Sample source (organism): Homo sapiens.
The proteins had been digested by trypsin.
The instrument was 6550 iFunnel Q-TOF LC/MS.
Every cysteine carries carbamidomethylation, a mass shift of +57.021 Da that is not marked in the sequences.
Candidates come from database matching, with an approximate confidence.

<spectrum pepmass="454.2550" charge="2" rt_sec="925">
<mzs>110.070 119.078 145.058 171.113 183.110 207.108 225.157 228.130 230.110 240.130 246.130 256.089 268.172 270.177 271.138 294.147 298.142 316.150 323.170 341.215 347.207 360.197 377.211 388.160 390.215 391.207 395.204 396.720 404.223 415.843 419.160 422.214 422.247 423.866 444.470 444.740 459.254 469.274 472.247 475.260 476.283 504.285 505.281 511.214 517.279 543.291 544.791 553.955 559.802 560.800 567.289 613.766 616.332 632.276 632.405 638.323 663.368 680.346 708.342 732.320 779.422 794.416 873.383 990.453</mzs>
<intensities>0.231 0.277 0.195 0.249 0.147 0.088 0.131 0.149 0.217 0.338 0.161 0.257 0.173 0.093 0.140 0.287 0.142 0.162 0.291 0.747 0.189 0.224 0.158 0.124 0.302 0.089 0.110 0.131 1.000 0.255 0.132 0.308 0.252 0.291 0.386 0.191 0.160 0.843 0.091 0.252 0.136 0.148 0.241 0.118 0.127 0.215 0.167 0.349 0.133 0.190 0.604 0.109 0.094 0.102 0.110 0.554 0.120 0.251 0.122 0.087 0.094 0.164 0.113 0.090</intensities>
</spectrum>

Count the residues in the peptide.
The peptide has 9 residues.

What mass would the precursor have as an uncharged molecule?
906.495 Da [(m/z − 1.00728) × 2].

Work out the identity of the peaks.
171.113 = b2; 270.177 = b3; 341.215 = b4; 347.207 = y3; 360.197 = y7-H2O^2; 404.223 = y4; 476.283 = a5; 504.285 = b5; 543.291 = b6-H2O; 567.289 = y5; 638.323 = y6; 794.416 = y8

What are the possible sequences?
LGVAYGATR, confident